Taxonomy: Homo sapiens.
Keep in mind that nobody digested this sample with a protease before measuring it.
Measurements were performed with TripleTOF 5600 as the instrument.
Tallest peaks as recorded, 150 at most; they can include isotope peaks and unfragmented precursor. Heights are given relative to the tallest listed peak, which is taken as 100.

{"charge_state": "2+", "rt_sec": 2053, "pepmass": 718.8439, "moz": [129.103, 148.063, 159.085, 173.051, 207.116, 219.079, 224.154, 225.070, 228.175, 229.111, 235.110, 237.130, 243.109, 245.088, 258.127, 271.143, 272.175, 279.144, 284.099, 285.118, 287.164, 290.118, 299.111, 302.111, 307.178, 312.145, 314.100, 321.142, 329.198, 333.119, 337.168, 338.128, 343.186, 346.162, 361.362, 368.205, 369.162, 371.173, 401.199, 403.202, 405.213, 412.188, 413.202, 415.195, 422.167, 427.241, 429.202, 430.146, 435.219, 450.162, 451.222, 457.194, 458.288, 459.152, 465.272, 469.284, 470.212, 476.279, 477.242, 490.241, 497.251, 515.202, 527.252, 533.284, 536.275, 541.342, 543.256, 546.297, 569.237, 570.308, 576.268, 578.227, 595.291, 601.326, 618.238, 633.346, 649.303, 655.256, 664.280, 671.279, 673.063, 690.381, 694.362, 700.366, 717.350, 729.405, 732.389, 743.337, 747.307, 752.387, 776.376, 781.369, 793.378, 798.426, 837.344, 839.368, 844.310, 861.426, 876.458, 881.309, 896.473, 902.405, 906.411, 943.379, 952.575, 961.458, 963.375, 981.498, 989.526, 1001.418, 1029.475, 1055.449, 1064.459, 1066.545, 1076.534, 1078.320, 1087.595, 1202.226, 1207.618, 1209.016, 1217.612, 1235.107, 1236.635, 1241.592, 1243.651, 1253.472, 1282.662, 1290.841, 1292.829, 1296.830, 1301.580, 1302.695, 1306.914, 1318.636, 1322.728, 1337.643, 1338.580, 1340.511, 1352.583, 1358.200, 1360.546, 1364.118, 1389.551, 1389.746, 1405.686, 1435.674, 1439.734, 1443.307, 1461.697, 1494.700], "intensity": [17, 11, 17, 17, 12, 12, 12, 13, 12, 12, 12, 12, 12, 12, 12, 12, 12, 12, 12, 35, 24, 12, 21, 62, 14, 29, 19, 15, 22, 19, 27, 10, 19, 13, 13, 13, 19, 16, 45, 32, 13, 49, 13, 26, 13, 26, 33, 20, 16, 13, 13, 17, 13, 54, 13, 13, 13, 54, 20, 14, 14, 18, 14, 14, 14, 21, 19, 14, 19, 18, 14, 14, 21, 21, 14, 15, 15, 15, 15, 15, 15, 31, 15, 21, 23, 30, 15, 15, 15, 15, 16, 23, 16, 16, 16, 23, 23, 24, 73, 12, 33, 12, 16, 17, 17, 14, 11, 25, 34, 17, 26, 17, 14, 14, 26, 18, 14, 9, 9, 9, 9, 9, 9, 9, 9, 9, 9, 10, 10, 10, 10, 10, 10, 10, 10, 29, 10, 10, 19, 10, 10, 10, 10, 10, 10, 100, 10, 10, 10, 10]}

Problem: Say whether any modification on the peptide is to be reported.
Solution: Nope.

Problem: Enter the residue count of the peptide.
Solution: Length: 13 residues.

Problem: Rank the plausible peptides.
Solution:
- DGGMSIWDVKSLE (prob. 99%)

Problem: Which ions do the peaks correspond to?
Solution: 876.458 -> y(7), 476.279 -> y(4), 989.526 -> y(8), 690.381 -> y(6), 337.168 -> y(6)-NH3(2+), 1076.534 -> y(9), 844.310 -> b(8)-H2O, 595.291 -> y(10)-H2O(2+), 430.146 -> b(5)-H2O, 173.051 -> b(2), 943.379 -> b(9)-H2O, 747.307 -> b(7), 148.063 -> y(1), 1207.618 -> y(10)

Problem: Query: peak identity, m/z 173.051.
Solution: The ion observed at m/z 173.051 is b(2). It represents the first 2 residues (DG), charge 1+.

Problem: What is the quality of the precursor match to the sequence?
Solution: The calculated value is m/z 718.8399, and the resulting error is +5.5 ppm.